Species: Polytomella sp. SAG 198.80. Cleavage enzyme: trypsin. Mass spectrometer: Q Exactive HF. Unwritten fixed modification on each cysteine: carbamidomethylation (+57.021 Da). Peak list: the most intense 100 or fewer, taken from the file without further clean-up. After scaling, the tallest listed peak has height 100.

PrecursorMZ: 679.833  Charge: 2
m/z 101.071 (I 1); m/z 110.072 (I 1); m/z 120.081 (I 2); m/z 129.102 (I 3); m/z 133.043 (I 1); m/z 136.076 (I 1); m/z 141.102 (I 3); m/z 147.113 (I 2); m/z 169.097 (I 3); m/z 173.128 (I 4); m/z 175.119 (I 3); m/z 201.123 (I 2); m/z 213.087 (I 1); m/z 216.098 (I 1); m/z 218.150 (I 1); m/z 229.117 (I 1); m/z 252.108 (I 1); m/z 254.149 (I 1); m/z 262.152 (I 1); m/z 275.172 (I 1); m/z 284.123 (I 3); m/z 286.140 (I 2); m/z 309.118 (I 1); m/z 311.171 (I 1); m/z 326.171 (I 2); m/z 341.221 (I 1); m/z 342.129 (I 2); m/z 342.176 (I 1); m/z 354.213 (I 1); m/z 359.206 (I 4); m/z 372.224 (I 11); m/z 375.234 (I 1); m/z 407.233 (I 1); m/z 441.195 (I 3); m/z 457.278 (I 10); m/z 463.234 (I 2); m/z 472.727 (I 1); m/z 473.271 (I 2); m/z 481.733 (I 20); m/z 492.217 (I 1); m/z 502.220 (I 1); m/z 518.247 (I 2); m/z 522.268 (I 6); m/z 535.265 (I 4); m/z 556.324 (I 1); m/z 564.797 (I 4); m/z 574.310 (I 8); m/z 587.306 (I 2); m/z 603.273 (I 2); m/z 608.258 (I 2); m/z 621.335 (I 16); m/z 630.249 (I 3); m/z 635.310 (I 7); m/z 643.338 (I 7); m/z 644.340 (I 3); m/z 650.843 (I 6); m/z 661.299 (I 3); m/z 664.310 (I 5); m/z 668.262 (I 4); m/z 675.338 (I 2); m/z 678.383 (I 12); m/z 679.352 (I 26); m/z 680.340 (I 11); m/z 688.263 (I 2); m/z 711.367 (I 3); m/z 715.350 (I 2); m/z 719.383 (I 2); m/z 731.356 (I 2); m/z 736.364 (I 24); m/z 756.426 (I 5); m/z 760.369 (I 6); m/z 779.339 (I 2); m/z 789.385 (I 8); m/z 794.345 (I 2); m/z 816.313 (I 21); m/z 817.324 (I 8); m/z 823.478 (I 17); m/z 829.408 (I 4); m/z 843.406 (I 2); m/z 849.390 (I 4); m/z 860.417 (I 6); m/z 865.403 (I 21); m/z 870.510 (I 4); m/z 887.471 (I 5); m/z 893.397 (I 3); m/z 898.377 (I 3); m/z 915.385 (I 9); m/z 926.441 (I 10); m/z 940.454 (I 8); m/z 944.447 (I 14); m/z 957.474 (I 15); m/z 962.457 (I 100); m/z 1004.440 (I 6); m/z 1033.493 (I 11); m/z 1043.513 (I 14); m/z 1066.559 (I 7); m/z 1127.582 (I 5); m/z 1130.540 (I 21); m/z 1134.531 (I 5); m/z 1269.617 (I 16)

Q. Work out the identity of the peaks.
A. [(175.119, "y1 +R"), (262.152, "y2 +S"), (359.206, "y3 +P"), (522.268, "y4 +Y"), (621.335, "y5 +V"), (736.364, "y6 +D"), (865.403, "y7 +E"), (962.457, "y8 +P"), (481.733, "y8 2+"), (1033.493, "y9 +A"), (1130.540, "y10 +P"), (229.117, "b2 +ID"), (326.171, "b3 +P"), (342.176, "y3-NH3"), (944.447, "y8-H2O"), (472.727, "y8-H2O 2+"), (201.123, "a2"), (141.102, "int. PA-CO"), (169.097, "int. PA"), (213.087, "int. DP"), (284.123, "int. DPA"), (342.129, "int. PED"), (441.195, "int. PEDV"), (136.076, "Imm-Y")]

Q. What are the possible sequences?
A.
- IDPAPEDVYPSR (99%)

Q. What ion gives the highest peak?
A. m/z 962.457: y8, the last 8 residues (PEDVYPSR), charge 1+.

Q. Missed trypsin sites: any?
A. None present.

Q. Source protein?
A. Clp R domain-containing protein (PPAR00522_LOCUS7673, A0A7S0V0Q9, Polytomella parva), residues 78 to 89.

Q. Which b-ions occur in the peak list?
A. b2 and b3.